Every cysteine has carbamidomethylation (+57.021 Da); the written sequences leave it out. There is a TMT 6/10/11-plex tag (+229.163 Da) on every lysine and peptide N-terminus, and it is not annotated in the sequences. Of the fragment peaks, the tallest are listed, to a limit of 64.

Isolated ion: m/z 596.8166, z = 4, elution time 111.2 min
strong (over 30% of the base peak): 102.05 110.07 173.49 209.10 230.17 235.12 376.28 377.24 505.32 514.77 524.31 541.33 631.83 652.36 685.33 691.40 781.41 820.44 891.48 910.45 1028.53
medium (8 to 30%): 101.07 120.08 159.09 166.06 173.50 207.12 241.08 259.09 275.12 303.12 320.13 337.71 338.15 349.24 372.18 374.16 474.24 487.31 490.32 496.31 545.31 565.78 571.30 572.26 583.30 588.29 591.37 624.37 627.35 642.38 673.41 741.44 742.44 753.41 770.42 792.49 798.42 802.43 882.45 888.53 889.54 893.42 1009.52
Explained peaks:
  230.17 intact tag
  235.12 int PH
  524.31 b2+
  891.48 y5+
  376.28 y1+
  910.45 b5+
  377.24 b1+
  652.36 b3+
  781.41 b4+
  110.07 imm(H)
  691.40 y3+
  505.32 y2+
  514.77 y6++
  820.44 y4+
  1028.53 y6+
  631.83 y8++
  102.05 imm(E)
  209.10 int HA
  120.08 imm(F)
  241.08 int EE-H2O
  349.24 a1+
  583.30 y7++
  372.18 int PHH
  496.31 a2+
  275.12 int HH
  1009.52 b6+
  207.12 int PH-CO
  159.09 imm(W)
  624.37 a3+
  753.41 a4+
  882.45 a5+
  338.15 int HAE
  893.42 b5-NH3+
  802.43 y11++
  259.09 int EE
  320.13 int HAE-H2O
  572.26 int PHHAE
  487.31 y2-H2O+
  101.07 imm(Q)
Top hit: FFQEEVIPHHAEWEK (confidence 99%)
Mods: only the fixed ones
Calculated mass: 2383.2367 Da
Precursor mass error: +0.3 ppm
Intensity explained: 76%
Bond coverage: 14 of 14
Measured neutral mass: 2383.237 Da
Stretches of unproven order: none

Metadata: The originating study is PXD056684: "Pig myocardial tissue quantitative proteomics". Organism of origin: Sus scrofa domesticus. Experimental condition: strain: Large White; material: myocardial tissue. enzyme=trypsin. MS/MS on Orbitrap Fusion, fragmentation by HCD.